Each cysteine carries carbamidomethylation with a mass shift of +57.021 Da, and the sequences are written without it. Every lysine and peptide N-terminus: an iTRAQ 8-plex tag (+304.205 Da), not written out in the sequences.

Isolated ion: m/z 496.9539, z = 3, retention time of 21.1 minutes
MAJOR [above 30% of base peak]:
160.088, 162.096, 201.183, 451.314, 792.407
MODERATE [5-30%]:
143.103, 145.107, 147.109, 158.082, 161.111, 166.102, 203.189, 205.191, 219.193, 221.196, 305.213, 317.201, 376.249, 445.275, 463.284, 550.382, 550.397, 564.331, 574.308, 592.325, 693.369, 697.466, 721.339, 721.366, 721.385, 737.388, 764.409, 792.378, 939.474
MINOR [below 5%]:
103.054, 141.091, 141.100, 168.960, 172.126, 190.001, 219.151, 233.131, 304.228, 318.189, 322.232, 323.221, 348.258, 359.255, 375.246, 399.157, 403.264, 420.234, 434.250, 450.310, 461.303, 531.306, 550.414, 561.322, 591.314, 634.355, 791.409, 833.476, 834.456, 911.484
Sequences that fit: {"ASEEAFVK": 0.99}
Modified residues: only the fixed ones
Calculated monoisotopic mass: 1487.8445 Da
Precursor error: -3.1 ppm
Intensity explained: 39%
Bond coverage: 7 of 7
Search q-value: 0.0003
Precursor neutral mass: 1487.840 Da
Peak annotations:
305.213	cleaved tag
348.258	a1
376.249	b1
445.275	b2-H2O
451.314	y1
463.284	b2
550.382	y2
564.331	a3
574.308	b3-H2O
592.325	b3
693.369	a4
697.466	y3
721.366	b4
764.409	a5
792.407	b5
911.484	a6
939.474	b6

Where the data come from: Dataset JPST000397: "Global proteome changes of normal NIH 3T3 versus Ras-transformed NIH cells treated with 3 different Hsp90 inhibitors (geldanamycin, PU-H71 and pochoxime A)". The origin of the sample is Mus musculus. The sample: material: cultured fibroblast cells; time: 24 h treatment; medium: DMEM with 10% fetal bovine serum; mixed in run: normal NIH-3T3 and Ras-transformed NIH-3T3 cells treated with vehicle (DMSO), geldanamycin, PU-H71 or pochoxime A. enzyme=trypsin. Mass spectrometer used: TripleTOF 5600.